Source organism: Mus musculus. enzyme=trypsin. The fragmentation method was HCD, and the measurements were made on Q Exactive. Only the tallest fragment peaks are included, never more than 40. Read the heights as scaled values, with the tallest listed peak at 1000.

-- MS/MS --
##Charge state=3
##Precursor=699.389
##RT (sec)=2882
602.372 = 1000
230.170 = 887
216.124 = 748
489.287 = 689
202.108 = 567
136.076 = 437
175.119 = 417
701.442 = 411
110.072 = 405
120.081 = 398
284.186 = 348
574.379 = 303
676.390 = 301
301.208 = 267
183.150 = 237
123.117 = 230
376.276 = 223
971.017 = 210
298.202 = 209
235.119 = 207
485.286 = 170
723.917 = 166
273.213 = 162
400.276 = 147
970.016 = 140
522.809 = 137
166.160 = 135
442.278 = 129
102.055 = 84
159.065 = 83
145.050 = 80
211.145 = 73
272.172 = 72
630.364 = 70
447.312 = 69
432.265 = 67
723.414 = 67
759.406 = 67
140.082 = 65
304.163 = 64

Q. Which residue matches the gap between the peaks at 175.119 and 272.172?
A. The step is 97.053; proline (P) has residue mass 97.053 and matches it.

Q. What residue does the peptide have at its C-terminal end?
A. That is arginine (R).

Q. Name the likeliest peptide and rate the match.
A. (+229.16)-AVTEETVK(+229.16)EFMTPR
Estimated confidence: 0.99

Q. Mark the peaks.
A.
mz,ion
102.055,imm. E
120.081,imm. F
175.119,y1
230.170,tag ion
272.172,y2
273.213,a1
301.208,b1
400.276,b2
602.372,a4
630.364,b4
723.414,b9++
759.406,b5